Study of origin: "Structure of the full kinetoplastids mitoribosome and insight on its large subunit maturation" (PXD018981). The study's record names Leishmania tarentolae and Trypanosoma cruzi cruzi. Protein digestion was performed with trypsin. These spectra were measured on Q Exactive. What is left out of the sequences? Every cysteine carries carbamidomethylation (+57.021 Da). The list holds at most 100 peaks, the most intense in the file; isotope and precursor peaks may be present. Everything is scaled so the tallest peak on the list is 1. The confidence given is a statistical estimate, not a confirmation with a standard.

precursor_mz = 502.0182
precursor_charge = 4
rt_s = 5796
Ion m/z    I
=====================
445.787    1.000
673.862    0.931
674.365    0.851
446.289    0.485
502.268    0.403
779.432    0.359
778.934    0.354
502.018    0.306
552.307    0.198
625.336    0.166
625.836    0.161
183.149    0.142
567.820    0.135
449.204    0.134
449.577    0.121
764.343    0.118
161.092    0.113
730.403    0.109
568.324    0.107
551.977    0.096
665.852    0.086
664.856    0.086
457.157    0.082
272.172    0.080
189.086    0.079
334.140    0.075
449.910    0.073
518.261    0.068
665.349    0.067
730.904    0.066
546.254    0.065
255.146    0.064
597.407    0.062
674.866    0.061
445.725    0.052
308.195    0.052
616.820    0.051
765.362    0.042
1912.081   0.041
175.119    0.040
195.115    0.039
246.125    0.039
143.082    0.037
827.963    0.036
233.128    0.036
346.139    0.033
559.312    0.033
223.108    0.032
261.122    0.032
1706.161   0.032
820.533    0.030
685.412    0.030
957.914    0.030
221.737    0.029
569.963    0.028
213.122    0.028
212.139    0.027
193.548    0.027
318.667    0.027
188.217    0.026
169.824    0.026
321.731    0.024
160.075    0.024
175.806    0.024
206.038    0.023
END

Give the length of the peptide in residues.
Residues: 17.

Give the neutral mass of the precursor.
It comes to 2004.044 Da, via (m/z − 1.00728) × 4.

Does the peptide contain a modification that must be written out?
None.

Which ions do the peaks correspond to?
{"175.119": "y1 +R", "272.172": "y2 +P", "597.407": "y5 +LLV", "445.787": "y7++ +HR", "567.820": "y9++ +ED", "625.336": "y10++ +D", "673.862": "y11++ +P", "449.577": "y11+++", "730.403": "y12++ +L", "778.934": "y13++ +P", "551.977": "y14+++ +P", "189.086": "b2 +TS", "449.204": "b4 +YP", "546.254": "b5 +P", "255.146": "y2-NH3", "559.312": "y9-NH3++", "616.820": "y10-NH3++", "664.856": "y11-H2O++", "665.349": "y11-NH3++", "334.140": "b3-H2O", "161.092": "a2", "518.261": "a5", "502.018": "p++++", "233.128": "int YP-CO", "261.122": "int YP", "308.195": "int PPL", "457.157": "int PDED", "446.289": "y7++ M+1", "449.910": "y11+++ M+1", "502.268": "p++++ M+1", "568.324": "y9++ M+1", "625.836": "y10++ M+1", "665.852": "y11-NH3++ M+1", "674.365": "y11++ M+1", "674.866": "y11++ M+2", "730.904": "y12++ M+1", "779.432": "y13++ M+1"}

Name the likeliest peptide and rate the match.
TSYPPLPDEDHRLLVPR [0.99]